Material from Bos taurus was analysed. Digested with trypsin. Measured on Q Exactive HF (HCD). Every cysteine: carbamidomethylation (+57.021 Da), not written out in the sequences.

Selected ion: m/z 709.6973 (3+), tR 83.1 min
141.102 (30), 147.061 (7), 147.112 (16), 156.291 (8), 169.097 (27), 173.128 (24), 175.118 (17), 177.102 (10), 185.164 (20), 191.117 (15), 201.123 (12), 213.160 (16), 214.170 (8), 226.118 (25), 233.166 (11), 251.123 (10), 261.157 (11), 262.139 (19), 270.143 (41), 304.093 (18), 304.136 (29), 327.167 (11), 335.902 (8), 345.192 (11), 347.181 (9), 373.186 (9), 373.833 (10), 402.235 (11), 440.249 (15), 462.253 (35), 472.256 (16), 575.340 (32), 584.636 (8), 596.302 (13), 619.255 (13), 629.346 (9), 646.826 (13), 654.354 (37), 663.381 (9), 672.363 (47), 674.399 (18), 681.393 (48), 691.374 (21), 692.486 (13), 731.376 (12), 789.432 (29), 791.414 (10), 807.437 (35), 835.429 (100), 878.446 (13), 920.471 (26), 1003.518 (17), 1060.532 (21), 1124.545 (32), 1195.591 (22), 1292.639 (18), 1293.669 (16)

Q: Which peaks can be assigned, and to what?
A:
  147.11 y(1)
  262.14 y(2)
  462.25 y(4)
  575.34 y(5)
  674.40 y(6)
  789.43 y(7)
  920.47 y(8)
  1124.55 y(10)
  1195.59 y(11)
  1292.64 y(12)
  646.83 y(12) 2+
  472.26 b(4)
  672.36 b(6)
  835.43 b(7)
  1003.52 b(9)
  1060.53 b(10)
  654.35 b(6)-H2O
  807.44 a(7)
  141.10 internal PA-CO
  169.10 internal PA
  173.13 internal VT-CO
  185.16 internal VI-CO
  201.12 internal VT
  213.16 internal VI
  226.12 internal PAG
  373.19 internal PAGF
  619.26 internal PAGFMD

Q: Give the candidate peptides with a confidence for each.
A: VRTDVTYPAGFMDVISIDK, probability 0.99

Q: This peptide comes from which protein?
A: 40S ribosomal protein S4 (RPS4Y1, A2VE06), residues 76 to 94.